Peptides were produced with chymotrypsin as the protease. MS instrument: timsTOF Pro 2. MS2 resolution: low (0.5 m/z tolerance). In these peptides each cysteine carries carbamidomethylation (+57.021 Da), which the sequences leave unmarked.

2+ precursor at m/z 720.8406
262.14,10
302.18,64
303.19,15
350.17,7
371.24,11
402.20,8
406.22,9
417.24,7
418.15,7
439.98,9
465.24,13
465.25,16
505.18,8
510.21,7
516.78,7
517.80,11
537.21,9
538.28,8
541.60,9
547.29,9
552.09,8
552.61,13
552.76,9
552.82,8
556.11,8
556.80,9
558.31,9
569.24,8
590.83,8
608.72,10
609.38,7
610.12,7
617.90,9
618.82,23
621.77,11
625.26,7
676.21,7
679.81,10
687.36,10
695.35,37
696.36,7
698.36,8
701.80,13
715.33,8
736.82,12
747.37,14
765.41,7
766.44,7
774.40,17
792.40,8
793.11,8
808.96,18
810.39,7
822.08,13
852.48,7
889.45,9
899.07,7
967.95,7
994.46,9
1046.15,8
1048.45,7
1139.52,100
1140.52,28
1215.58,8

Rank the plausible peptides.
SDLELHPPSYPW - 0.99

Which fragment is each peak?
y2 (302.18); a4 (417.24); y3 (465.25); b5 (558.31); b11²⁺ (618.82); b6 (695.35); b6 isotope (696.36); b7-H2O (774.40); b7 (792.40); b8 (889.45); b10 (1139.52); b10 isotope (1140.52)

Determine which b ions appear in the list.
b5, b6, b7, b8, b10 and b11.

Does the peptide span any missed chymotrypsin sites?
The count is 2, after L3 and L5.